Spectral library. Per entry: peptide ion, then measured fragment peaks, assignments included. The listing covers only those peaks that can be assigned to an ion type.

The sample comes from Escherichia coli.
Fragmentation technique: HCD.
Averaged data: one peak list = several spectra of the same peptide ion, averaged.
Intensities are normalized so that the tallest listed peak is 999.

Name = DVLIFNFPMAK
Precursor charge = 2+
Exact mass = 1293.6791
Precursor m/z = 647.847
M/Z                relative abundance annotation
--------------------------------------------------------
104.0530           85                 immonium M
120.0809           497                immonium F
129.1023           187                y_1-H2O+
130.0863           80                 y_1-NH3+
147.1128           153                y_1+
187.1077           800                a_2+
199.1805           299                internal LI-CO
200.1394           43                 y_2-H2O+
201.1235           101                y_2-NH3+
215.1027           999                b_2+
217.1344           41                 internal FP-CO
218.1502           141                y_2+
227.1754           112                internal LI
229.0993           44                 internal PM
233.1650           60                 internal IF-CO
245.1290           52                 internal FP
261.1595           62                 internal IF
300.1368           79                 internal PMA
328.1866           518                b_3+
349.1906           42                 y_3+
375.2028           59                 internal IFN
409.1864           44                 internal FNF
428.2305           41                 y_4-H2O+
441.2709           42                 b_4+
446.2430           635                y_4+
593.3116           153                y_5+
707.3542           154                y_6+
708.3473           54                 y_6+ isotope
854.4232           526                y_7+
967.5072           213                y_8+
1080.5870          89                 y_9+
P(correct): 99%